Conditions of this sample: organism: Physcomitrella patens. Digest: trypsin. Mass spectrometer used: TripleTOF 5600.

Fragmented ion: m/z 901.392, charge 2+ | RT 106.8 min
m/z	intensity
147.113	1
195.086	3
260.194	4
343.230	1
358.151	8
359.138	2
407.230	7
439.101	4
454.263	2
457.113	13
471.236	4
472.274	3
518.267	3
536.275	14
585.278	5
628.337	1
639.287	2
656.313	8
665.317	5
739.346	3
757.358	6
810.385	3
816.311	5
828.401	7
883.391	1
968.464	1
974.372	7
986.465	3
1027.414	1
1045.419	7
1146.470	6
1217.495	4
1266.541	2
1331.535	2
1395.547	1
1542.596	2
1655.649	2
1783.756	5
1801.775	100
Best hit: GHYLNATAGTC[Trioxidation]EEM[Oxidation]IK (possible, 45%); GHYLNATAGTC[Trioxidation]EEM[Oxidation]LK (possible, 45%)
These differ only by I and L, which have the same mass.
Observed mass: 1800.769 Da
Labelled peaks under the best match: 1801.775 [parent]; 536.275 [y4]; 656.313 [b6]; 358.151 [b3]; 828.401 [b8]; 407.230 [y3]; 974.372 [y8]; 1045.419 [y9]; 1146.470 [y10]; 757.358 [b7]; 816.311 [y6]; 585.278 [b5]; 665.317 [y5]; 260.194 [y2]; 471.236 [b4]; 1217.495 [y11]; 518.267 [y4-18]; 986.465 [b10]; 472.274 [y4-64]; 810.385 [b8-18]; 195.086 [b2]; 739.346 [b7-18]; 1655.649 [b15]; 1331.535 [y12]; 1542.596 [b14]; 639.287 [b6-17]; 968.464 [b10-18]; 1027.414 [y9-18]; 147.113 [y1]; 1395.547 [b13]